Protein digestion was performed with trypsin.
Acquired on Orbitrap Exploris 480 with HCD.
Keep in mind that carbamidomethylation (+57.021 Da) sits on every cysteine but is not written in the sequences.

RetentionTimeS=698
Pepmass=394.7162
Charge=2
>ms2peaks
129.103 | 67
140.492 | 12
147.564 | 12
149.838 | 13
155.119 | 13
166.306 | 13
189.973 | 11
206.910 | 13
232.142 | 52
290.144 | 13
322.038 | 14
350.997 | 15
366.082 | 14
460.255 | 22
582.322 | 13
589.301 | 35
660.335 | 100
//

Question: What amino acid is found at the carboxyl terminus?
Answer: It is arginine (R).

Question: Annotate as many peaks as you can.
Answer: 232.142 y2, 460.255 y4, 589.301 y5, 660.335 y6

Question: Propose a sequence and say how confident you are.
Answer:
1. KAEIDGR 99%

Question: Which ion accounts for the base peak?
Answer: The signal at m/z 660.335 is annotated y6: the last 6 residues (AEIDGR), charge 1+.

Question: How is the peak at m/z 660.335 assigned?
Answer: mz=660.335; ion=y6; description=the last 6 residues (AEIDGR), charge 1+

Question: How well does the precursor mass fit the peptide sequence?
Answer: The theoretical value, m/z 394.7167, yields a relative error of -1.2 ppm.